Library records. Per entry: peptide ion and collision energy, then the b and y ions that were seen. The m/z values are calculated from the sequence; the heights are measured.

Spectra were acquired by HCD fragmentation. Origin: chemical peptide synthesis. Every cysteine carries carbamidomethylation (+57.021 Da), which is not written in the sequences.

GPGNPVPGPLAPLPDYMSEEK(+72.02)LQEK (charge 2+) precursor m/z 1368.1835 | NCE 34
m/z 147.113 intensité 5 "y1"
m/z 155.081 intensité 44 "b2"
m/z 212.103 intensité 23 "b3"
m/z 276.155 intensité 10 "y2"
m/z 326.146 intensité 100 "b4"
m/z 404.214 intensité 17 "y3"
m/z 423.199 intensité 21 "b5"
m/z 517.298 intensité 27 "y4"
m/z 522.267 intensité 57 "b6"
m/z 619.320 intensité 5 "b7"
m/z 676.341 intensité 5 "b8"
m/z 717.414 intensité 27 "y5"
m/z 846.457 intensité 19 "y6"
m/z 925.448 intensité 6 "y15++"
m/z 957.515 intensité 9 "b11"
m/z 975.499 intensité 7 "y7"
m/z 1062.531 intensité 27 "y8"
m/z 1167.652 intensité 8 "b13"
m/z 1193.572 intensité 9 "y9"
m/z 1356.635 intensité 26 "y10"
m/z 1379.732 intensité 6 "b15"
m/z 1568.715 intensité 50 "y12"
m/z 1778.852 intensité 37 "y14"

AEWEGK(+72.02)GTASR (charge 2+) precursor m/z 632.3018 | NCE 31
m/z 175.119 intensité 28 "y1"
m/z 201.087 intensité 25 "b2"
m/z 262.151 intensité 14 "y2"
m/z 333.188 intensité 20 "y3"
m/z 374.701 intensité 1 "y7++"
m/z 387.166 intensité 13 "b3"
m/z 434.236 intensité 7 "y4"
m/z 439.222 intensité 1 "y8++"
m/z 491.257 intensité 51 "y5"
m/z 501.730 intensité 1 "b9++"
m/z 516.209 intensité 7 "b4"
m/z 532.262 intensité 9 "y9++"
m/z 691.373 intensité 11 "y6"
m/z 748.395 intensité 100 "y7"
m/z 773.346 intensité 2 "b6"
m/z 877.437 intensité 50 "y8"
m/z 1002.453 intensité 11 "b9"
m/z 1063.517 intensité 30 "y9"

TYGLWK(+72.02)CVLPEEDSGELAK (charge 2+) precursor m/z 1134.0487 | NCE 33
m/z 147.113 intensité 4 "y1"
m/z 218.150 intensité 7 "y2"
m/z 265.118 intensité 13 "b2"
m/z 322.140 intensité 33 "b3"
m/z 331.234 intensité 6 "y3"
m/z 435.224 intensité 7 "b4"
m/z 460.277 intensité 2 "y4"
m/z 517.298 intensité 8 "y5"
m/z 604.330 intensité 17 "y6"
m/z 621.303 intensité 7 "b5"
m/z 645.831 intensité 1 "b10++"
m/z 719.357 intensité 10 "y7"
m/z 821.419 intensité 7 "b6"
m/z 848.400 intensité 10 "y8"
m/z 977.442 intensité 3 "y9"
m/z 1074.495 intensité 100 "y10"
m/z 1187.579 intensité 36 "y11"
m/z 1286.647 intensité 15 "y12"